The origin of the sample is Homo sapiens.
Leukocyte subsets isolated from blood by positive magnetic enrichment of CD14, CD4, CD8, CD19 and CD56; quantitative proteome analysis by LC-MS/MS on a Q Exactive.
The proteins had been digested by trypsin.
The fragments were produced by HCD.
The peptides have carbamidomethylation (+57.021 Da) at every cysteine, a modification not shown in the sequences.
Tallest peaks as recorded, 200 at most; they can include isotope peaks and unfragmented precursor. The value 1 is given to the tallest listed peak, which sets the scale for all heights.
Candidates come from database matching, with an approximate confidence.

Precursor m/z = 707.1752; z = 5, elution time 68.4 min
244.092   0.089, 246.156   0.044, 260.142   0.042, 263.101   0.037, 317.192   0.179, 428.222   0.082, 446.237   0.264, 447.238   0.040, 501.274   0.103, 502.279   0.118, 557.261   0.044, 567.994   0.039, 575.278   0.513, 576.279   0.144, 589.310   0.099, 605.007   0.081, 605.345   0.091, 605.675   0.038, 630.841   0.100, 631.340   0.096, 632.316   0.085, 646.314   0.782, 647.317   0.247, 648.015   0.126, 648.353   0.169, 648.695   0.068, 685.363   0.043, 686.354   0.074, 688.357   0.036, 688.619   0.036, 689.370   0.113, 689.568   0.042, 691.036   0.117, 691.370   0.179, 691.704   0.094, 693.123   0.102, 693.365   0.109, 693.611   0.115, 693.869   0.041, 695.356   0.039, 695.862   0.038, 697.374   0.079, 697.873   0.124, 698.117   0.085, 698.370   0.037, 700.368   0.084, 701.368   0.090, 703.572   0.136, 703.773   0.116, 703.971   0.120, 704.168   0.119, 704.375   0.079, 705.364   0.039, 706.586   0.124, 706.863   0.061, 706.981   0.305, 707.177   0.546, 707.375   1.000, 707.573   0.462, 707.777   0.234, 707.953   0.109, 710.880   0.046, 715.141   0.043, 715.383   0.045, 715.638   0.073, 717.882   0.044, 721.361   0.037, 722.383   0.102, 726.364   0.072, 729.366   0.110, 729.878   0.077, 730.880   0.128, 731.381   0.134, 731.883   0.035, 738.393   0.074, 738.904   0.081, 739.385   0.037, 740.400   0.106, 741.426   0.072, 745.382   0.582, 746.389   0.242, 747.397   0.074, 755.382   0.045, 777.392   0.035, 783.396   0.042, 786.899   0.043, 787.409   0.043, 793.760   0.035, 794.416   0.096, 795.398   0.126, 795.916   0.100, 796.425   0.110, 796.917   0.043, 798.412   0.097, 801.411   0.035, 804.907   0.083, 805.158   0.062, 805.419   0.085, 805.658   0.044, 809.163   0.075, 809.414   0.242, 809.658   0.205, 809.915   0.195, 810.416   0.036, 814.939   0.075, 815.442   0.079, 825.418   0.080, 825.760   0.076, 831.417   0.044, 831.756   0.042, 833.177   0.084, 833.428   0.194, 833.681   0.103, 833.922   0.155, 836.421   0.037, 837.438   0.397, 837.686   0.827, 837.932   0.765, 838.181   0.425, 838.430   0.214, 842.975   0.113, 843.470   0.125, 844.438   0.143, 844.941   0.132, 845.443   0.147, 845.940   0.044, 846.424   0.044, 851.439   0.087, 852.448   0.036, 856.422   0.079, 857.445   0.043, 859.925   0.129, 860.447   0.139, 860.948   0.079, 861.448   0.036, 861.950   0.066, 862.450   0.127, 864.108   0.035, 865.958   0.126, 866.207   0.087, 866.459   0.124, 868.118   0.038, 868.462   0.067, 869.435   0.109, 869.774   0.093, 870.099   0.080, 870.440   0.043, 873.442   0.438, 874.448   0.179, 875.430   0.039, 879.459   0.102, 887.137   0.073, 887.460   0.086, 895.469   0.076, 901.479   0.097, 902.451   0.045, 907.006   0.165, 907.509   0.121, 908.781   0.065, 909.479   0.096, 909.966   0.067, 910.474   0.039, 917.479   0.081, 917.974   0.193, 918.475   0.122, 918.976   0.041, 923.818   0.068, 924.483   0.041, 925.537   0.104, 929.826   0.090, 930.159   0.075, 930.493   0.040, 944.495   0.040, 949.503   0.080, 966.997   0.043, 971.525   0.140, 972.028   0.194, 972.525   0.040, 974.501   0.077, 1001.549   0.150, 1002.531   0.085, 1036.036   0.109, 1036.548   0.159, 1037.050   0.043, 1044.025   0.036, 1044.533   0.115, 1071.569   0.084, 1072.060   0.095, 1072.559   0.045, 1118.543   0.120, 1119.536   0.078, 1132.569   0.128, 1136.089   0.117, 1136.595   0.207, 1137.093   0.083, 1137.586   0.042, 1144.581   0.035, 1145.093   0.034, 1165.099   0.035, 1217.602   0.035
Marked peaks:
- 246.156: y(2)
- 317.192: y(3)
- 446.237: y(4)
- 575.278: y(5)
- 646.314: y(6)
- 745.382: y(7)
- 873.442: y(8)
- 1001.549: y(9)
- 501.274: y(9)²⁺
- 1132.569: y(10)
- 630.841: y(11)²⁺
- 695.356: y(12)²⁺
- 730.880: y(13)²⁺
- 795.398: y(14)²⁺
- 859.925: y(15)²⁺
- 831.417: y(21)³⁺
- 869.435: y(22)³⁺
- 925.537: b(8)
- 842.975: b(14)²⁺
- 907.006: b(15)²⁺
- 605.007: b(15)³⁺
- 971.525: b(16)²⁺
- 648.015: b(16)³⁺
- 1036.036: b(17)²⁺
- 691.036: b(17)³⁺
- 1071.569: b(18)²⁺
- 1136.089: b(19)²⁺
- 428.222: y(4)-H2O
- 557.261: y(5)-H2O
- 856.422: y(8)-NH3
- 686.354: y(12)-H2O²⁺
- 786.899: y(14)-NH3²⁺
- 703.572: precursor-NH3⁵⁺
- 447.238: y(4) isotope
- 576.279: y(5) isotope
- 605.345: b(15)³⁺ isotope
- 605.675: b(15)³⁺ 2nd isotope
- 631.340: y(11)²⁺ isotope
- 647.317: y(6) isotope
- 648.353: b(16)³⁺ isotope
- 691.370: b(17)³⁺ isotope
- 691.704: b(17)³⁺ 2nd isotope
- 695.862: y(12)²⁺ isotope
- 703.773: precursor-NH3⁵⁺ isotope
- 703.971: precursor-NH3⁵⁺ 2nd isotope
- 704.168: precursor-NH3⁵⁺ 3rd isotope
- 731.381: y(13)²⁺ isotope
- 731.883: y(13)²⁺ 2nd isotope
- 746.389: y(7) isotope
- 747.397: y(7) 2nd isotope
- 831.756: y(21)³⁺ isotope
- 843.470: b(14)²⁺ isotope
- 869.774: y(22)³⁺ isotope
- 874.448: y(8) isotope
- 907.509: b(15)²⁺ isotope
- 972.028: b(16)²⁺ isotope
- 972.525: b(16)²⁺ 2nd isotope
- 1136.595: b(19)²⁺ isotope
- 1137.093: b(19)²⁺ 2nd isotope
- 1137.586: b(19)²⁺ 3rd isotope
Plausible peptides:
- ALILRDKDNTQRFLQEEAEKMKQVAEEAAR with an M+1 precursor (fairly confident)
Mods: none
Theoretical neutral mass: 3529.8311 Da
Matched intensity: 36%
Protein: Plectin (PLEC, Q15149)
Protein positions: 2390-2419
Taxon: Homo sapiens
Neutral mass: 3530.840 Da (M+1 peak)
Residues whose order the peaks leave open: A1-D8, T10-L14, A29-R30